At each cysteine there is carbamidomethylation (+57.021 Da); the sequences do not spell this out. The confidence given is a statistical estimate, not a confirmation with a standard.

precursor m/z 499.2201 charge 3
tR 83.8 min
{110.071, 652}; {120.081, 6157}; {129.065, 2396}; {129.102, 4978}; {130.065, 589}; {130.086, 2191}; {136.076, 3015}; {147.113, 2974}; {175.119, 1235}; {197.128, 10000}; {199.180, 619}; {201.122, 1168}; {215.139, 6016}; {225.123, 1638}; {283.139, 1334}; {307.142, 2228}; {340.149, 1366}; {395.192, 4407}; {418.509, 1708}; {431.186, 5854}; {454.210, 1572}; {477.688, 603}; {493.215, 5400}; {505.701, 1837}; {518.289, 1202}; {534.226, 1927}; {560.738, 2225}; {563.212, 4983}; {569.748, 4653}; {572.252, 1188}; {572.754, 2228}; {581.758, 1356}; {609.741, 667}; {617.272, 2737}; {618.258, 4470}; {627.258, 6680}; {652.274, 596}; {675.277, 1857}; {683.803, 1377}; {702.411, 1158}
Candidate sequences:
1. EIDAILADYFCK, carrying a calcium ion in place of two protons (+37.947 Da) at an undetermined site [high]
Measured neutral mass: 1494.638 Da
Identified fragments:
y_1: 147.113
y_2: 307.142
y_3: 454.210
y_4: 617.272
y_7^2: 477.688
y_8^2: 534.226
y_9^2: 569.748
y_10^2: 627.258
y_10^3: 418.509
y_11^2: 683.803
y_1-18: 129.102
y_1-17: 130.086
y_9-18^2: 560.738
y_10-18^2: 618.258
b_2-18: 225.123
b_3-18: 340.149
a_2: 215.139
precursor-18^3: 493.215
imm F: 120.081
imm Y: 136.076

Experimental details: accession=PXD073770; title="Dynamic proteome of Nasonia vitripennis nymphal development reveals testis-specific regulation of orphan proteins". Origin (species): Nasonia vitripennis. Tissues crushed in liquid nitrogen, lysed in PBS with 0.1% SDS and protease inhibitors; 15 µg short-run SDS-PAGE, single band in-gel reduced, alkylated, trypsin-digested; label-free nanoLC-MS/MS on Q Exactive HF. Proteins were proteolysed with trypsin. Tandem mass spectra were obtained on Q Exactive HF.